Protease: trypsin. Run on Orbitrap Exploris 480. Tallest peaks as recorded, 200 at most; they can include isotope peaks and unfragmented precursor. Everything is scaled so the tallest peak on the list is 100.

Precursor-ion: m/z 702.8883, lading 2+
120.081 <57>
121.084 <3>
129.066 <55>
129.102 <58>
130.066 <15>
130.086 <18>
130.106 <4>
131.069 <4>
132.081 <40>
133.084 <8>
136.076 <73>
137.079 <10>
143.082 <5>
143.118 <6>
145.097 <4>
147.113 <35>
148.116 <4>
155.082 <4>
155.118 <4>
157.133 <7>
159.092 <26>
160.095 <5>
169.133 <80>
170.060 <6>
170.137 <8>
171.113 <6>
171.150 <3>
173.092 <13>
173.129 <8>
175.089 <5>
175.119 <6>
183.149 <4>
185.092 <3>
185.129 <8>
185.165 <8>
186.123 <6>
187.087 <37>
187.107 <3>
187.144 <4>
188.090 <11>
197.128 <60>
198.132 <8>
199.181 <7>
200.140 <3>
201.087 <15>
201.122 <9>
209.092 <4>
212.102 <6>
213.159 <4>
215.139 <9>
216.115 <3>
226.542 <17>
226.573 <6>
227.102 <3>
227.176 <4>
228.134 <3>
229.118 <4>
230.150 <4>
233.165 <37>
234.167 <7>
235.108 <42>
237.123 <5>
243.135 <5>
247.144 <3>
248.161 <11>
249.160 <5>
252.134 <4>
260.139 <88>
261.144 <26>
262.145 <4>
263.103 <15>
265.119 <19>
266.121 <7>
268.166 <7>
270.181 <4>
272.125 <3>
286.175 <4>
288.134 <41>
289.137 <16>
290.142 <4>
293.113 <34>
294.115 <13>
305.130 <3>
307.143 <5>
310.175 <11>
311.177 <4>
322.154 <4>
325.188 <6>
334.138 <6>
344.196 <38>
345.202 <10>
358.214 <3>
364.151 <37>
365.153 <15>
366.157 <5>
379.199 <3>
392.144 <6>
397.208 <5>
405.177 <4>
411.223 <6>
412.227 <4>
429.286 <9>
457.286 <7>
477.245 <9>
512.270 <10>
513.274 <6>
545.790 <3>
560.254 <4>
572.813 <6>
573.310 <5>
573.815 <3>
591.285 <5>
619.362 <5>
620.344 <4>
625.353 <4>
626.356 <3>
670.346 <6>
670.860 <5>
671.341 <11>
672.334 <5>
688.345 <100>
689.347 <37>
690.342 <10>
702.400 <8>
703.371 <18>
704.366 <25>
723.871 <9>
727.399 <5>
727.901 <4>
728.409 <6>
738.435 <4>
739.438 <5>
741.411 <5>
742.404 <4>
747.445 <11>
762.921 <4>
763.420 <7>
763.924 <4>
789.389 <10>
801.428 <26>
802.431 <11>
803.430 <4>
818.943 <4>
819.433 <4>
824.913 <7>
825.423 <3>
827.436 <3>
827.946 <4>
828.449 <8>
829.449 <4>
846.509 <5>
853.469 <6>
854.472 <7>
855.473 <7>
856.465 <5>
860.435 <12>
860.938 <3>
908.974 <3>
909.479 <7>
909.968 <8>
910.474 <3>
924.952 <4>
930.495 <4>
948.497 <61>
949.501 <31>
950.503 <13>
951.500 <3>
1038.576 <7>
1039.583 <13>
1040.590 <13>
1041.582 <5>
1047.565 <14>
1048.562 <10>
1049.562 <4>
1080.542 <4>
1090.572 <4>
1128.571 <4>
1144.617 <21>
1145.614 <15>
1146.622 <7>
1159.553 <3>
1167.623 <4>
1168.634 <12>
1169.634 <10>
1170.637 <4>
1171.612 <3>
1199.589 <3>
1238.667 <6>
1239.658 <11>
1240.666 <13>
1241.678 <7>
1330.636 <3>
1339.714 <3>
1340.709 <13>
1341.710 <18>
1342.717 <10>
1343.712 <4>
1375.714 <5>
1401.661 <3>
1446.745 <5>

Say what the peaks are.
147.113: y1 +K
307.143: y2 +C[Carbamidomethyl]
477.245: y4 +LG
688.345: y6 +PN
801.428: y7 +L
948.497: y8 +F
1047.565: y9 +V
1144.617: y10 +P
572.813: y10²⁺
358.214: b3 +IFP
457.286: b4 +V
129.102: y1-H2O
130.086: y1-NH3
233.165: a2
429.286: a4
325.188: internal-LPN
344.196: internal-FPV
120.081: imm. F
121.084: imm. F M+1
130.106: y1-H2O M+1
148.116: y1 M+1
234.167: a2 M+1
345.202: internal-FPV M+1
573.310: y10²⁺ M+1
573.815: y10²⁺ M+2
689.347: y6 M+1
802.431: y7 M+1
803.430: y7 M+2
949.501: y8 M+1
950.503: y8 M+2
951.500: y8 M+3
1048.562: y9 M+1
1049.562: y9 M+2
1145.614: y10 M+1
1146.622: y10 M+2

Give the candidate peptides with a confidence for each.
IFPVFLPNLGC[Carbamidomethyl]K [confident, 99%]
Likely interfering peptide: TWYEALTAEGKDLLTTYK (3+), giving b2 288.134, y2 310.175, y3 411.223, y4 512.270, y5 625.353, y6 738.435, y7 853.469, y9 1038.576, y10 1167.623, y11 1238.667, y12 1339.714